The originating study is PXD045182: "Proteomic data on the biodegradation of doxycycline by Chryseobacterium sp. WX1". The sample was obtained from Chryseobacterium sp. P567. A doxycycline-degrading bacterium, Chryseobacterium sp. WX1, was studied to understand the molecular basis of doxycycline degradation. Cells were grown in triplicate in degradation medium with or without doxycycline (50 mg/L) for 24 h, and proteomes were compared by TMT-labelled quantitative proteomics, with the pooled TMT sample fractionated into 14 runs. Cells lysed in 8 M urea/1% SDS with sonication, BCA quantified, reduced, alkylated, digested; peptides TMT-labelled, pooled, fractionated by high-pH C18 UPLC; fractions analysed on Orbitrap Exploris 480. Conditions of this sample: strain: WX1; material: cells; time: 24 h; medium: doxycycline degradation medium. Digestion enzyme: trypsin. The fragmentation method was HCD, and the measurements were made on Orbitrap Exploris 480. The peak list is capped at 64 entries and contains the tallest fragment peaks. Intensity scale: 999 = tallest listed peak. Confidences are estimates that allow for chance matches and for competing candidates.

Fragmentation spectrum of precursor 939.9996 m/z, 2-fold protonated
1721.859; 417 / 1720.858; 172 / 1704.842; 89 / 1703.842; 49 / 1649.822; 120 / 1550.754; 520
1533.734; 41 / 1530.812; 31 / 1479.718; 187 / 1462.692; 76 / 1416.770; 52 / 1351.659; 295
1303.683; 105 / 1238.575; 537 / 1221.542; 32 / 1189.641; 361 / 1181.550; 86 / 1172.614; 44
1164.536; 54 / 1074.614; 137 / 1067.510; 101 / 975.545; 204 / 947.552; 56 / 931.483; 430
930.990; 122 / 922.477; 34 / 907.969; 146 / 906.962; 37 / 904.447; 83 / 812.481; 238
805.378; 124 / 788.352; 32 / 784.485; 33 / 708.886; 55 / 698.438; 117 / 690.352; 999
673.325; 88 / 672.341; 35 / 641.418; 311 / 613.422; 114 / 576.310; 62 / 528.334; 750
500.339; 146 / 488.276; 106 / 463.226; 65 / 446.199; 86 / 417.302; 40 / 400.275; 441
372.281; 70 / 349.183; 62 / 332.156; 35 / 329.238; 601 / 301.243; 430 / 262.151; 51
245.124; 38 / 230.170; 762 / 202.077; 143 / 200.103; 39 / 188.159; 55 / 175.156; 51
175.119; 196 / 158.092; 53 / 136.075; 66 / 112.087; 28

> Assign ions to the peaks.
y1	175.119
y2	262.151
y3	349.183
y4	463.226
y5	576.310
y6	690.352
y7	805.378
y8	904.447
y9	1067.510
y10	1181.550
y11	1238.575
y12	1351.659
y13	1479.718
y14	1550.754
b1	329.238
b2	400.275
b3	528.334
b4	641.418
b5	698.438
b6	812.481
b7	975.545
b8	1074.614
b9	1189.641
b10	1303.683
b11	1416.770
b12	1530.812
y1-NH3	158.092
y2-NH3	245.124
y3-NH3	332.156
y4-NH3	446.199
y6-H2O	672.341
y6-NH3	673.325
y7-NH3	788.352
y10-NH3	1164.536
y11-NH3	1221.542
y13-NH3	1462.692
y14-NH3	1533.734
b9-NH3	1172.614
a1	301.243
a2	372.281
a3	500.339
a4	613.422
a6	784.485
a7	947.552
precursor-H2O++	930.990
precursor-NH3++	931.483
internal-AQ	200.103
imm R-NH3	112.087
imm Y	136.075
tag ion	230.170

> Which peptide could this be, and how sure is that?
[+229.1629]-VAQIGNYVDNLNSSR
Estimated confidence: 0.99
Lower-ranked matches: none